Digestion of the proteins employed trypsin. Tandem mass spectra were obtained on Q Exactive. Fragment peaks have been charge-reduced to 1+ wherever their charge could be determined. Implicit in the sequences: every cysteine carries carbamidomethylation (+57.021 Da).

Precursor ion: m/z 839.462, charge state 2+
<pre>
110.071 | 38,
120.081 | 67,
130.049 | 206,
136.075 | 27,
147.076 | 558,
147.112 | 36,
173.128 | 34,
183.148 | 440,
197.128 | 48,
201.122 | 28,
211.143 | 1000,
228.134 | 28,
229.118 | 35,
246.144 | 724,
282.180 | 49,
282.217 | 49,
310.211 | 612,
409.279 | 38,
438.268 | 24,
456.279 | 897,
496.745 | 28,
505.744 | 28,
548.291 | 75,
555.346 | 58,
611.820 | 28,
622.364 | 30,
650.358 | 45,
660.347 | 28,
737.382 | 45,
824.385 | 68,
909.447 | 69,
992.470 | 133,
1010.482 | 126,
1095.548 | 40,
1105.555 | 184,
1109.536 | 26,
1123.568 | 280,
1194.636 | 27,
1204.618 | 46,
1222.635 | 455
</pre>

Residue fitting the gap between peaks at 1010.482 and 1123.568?
The gap comes to 113.086. The residue that fits is leucine or isoleucine (L/I), residue mass 113.084.

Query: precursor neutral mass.
The neutral mass is 1676.909 Da, from (m/z − 1.00728) × 2.

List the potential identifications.
ISVVGGHSGDTIVPLVQ (90%) / ISVGVGHSGDTIVPLVQ (5%)
The order of two neighbouring residues is in doubt.

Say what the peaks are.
{"immonium H": 110.071, "y1-NH3": 130.049, "y1": 147.076, "a2": 173.128, "int PL-CO": 183.148, "int VP": 197.128, "b2": 201.122, "int PL": 211.143, "y2-H2O": 228.134, "y2-NH3": 229.118, "y2": 246.144, "b3-H2O": 282.180, "int IVP": 310.211, "int VPLV": 409.279, "b5-H2O": 438.268, "b5": 456.279, "b11-H2O++": 496.745, "b11++": 505.744, "y5": 555.346, "b13++": 611.820, "a7": 622.364, "b7": 650.358, "b14++": 660.347, "b11-H2O": 992.470, "b11": 1010.482, "b12-H2O": 1105.555, "b12": 1123.568, "a13": 1194.636, "b13-H2O": 1204.618, "b13": 1222.635}

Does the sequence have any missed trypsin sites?
No missed cleavages.

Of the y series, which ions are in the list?
y1, y2 and y5.

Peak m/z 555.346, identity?
The ion y5 accounts for m/z 555.346: the last 5 residues (VPLVQ), charge 1+.

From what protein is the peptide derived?
Malate dehydrogenase (DASC09_022370, A0AAV5QK26, Saccharomycopsis crataegensis), residues 178 to 194.